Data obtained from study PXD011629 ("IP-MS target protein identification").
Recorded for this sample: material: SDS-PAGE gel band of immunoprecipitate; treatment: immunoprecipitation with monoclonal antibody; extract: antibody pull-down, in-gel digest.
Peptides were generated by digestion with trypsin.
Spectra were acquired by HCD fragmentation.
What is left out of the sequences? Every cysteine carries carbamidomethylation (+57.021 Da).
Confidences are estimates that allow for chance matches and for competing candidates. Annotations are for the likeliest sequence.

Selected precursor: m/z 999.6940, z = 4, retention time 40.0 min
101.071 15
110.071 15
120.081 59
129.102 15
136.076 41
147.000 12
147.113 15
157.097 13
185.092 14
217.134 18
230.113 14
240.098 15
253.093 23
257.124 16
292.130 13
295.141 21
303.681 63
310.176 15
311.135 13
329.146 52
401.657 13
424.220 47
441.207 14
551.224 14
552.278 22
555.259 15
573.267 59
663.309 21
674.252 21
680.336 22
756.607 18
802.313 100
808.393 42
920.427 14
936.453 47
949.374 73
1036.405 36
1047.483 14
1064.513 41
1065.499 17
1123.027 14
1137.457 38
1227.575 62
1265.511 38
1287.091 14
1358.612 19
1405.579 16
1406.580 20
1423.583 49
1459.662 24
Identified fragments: 101.07 = Q immonium, 110.07 = H immonium, 120.08 = F immonium, 129.10 = y1-H2O, 136.08 = Y immonium, 147.11 = y1, 157.10 = int PS-CO, 185.09 = int PS, 230.11 = int TQ, 253.09 = b2, 257.12 = int QQ, 292.13 = int YQ, 310.18 = y2, 329.15 = int PSGS, 401.66 = b7^2, 424.22 = y3, 441.21 = int PSQQ, 551.22 = int MYQQ, 552.28 = y4, 573.27 = int PSGSPF, 663.31 = y5-NH3, 674.25 = b6, 680.34 = y5, 802.31 = b7, 808.39 = y6, 936.45 = y7, 949.37 = b8, 1036.41 = b9, 1047.48 = y8-NH3, 1064.51 = y8, 1065.50 = y17-H2O^2, 1123.03 = y18^2, 1137.46 = b10, 1227.58 = y9, 1265.51 = b11, 1287.09 = y22^2, 1358.61 = y10, 1405.58 = b13-H2O, 1406.58 = b13-H2O M+1, 1423.58 = b13, 1459.66 = y11
Sequence: HDSYGNQFSTQGTPSGSPFPSQQTTMYQQQQQNYK
Estimated confidence: 99%
Chemical formula: C171H247N49O61S
Monoisotopic mass: 3994.7453 Da
Precursor error: +0.4 ppm
Explained intensity: 87%
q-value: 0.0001
Protein's organism: Homo sapiens
Neutral mass: 3994.747 Da